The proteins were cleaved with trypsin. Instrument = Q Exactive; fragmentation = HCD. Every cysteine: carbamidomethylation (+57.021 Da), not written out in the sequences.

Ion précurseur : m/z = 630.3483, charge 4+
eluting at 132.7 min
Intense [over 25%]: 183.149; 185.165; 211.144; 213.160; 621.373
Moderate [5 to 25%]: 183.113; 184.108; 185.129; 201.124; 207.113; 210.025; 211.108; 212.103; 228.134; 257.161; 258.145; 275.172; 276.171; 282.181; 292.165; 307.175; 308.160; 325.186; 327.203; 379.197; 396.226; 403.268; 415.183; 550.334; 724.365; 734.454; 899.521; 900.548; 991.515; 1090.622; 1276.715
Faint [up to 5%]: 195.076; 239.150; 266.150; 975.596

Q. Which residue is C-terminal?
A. Lysine, written K.

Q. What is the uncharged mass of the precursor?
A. From (m/z − 1.00728) × 4 we get 2517.364 Da.

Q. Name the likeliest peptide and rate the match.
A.
- VLNPIAIDDYKWDQLIAFKQK, probability 99%

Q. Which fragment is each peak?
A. 183.149: internal PI-CO; 184.108: internal NP-CO; 185.129: internal IA; 185.165: a2; 211.144: internal PI; 212.103: internal NP; 213.160: b2; 228.134: internal LN; 257.161: y2-H2O; 258.145: y2-NH3; 275.172: y2; 276.171: internal FK; 282.181: internal PIA; 292.165: internal YK; 325.186: internal LNP; 327.203: b3; 396.226: internal NPIA; 403.268: y3; 415.183: internal AIDD; 550.334: y4; 621.373: y5; 734.454: y6; 975.596: y8; 991.515: y16^2+; 1090.622: y9; 1276.715: y10

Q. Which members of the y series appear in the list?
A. y2, y3, y4, y5, y6, y8, y9, y10 and y16.